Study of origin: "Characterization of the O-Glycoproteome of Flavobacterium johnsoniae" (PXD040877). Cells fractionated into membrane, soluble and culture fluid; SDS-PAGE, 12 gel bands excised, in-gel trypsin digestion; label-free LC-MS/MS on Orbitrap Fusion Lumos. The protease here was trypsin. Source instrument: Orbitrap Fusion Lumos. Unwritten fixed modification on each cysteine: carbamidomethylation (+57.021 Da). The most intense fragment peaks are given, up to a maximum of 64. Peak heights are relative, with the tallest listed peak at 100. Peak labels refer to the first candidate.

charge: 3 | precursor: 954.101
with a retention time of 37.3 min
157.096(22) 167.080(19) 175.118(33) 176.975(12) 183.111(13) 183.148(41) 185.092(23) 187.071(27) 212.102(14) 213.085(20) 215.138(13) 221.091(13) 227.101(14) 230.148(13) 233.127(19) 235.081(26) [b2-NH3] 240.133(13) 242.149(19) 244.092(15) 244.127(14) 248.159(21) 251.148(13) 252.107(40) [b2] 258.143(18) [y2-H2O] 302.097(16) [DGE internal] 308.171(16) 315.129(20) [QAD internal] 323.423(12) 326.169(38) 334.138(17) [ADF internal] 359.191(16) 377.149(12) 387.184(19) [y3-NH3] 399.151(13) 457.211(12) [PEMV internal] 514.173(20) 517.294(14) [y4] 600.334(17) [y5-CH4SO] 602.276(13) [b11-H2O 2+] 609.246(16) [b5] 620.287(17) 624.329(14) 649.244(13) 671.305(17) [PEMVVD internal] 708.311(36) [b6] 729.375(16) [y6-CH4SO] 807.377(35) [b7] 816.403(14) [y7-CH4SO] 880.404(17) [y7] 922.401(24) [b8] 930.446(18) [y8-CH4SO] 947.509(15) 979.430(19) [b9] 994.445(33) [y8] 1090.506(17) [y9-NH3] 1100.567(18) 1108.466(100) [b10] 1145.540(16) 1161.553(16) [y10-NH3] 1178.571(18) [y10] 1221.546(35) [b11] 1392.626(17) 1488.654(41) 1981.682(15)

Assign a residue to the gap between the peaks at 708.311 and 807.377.
Observed 99.066, residue mass 99.068, matched to valine (V).

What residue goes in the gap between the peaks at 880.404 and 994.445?
The gap comes to 114.041. The residue that fits is asparagine (N), residue mass 114.043.

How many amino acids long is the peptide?
A total of 25 residues.

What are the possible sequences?
NHPEMVVDGEIQADFALNSEM[+15.9949]LQEK, 99%

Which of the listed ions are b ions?
b2, b5, b6, b7, b8, b9, b10 and b11.

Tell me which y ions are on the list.
y4, y7, y8 and y10.